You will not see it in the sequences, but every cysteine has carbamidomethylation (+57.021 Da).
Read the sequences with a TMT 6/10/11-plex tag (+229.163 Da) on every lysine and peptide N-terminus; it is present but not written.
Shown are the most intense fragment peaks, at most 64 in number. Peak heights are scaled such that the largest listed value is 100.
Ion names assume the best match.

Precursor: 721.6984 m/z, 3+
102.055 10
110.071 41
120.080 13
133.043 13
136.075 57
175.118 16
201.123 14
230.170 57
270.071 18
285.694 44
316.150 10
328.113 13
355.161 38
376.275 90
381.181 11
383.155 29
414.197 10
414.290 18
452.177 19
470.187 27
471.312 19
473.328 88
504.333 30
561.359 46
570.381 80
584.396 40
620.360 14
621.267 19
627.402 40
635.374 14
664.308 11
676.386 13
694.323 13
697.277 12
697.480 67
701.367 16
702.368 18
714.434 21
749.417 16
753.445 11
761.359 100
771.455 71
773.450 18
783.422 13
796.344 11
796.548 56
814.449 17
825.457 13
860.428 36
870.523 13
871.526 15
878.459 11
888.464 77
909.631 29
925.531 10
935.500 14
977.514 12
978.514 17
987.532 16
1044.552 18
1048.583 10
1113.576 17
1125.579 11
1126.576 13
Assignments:
y1 175.12
y5 664.31
y6 761.36
y6++ 381.18
y7 860.43
b2 414.29
b3 561.36
b6 888.46
b7 987.53
b8 1044.55
PDD internal 328.11
E immonium 102.06
F immonium 120.08
C(cam) immonium 133.04
intact tag 230.17
Peptide call: ALFPDDVGCVVPSECLR
Estimated confidence: 99%
Mods: only the fixed ones
Formula: C91[13C]4H152N23[15N]O29S2
Calculated mass: 2162.0703 Da
Error: +1.4 ppm
Matched intensity: 26%
Bond coverage: 9 of 16
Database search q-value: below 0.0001
Source protein: Sodium/mannose cotransporter SLC5A10 (SPNS2, A0ABI7Y037)
Residues: 480-496
Species: Felis catus
Precursor neutral mass: 2162.073 Da

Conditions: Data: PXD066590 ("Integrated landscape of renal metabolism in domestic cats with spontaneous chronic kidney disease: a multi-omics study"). The specimen is from Felis catus. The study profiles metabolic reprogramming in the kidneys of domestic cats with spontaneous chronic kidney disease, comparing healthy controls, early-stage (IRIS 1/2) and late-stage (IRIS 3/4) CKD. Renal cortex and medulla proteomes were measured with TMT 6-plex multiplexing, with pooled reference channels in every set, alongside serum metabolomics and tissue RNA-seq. Sample details: material: kidney cortex. Protease used: trypsin. The data come from Orbitrap Fusion Lumos.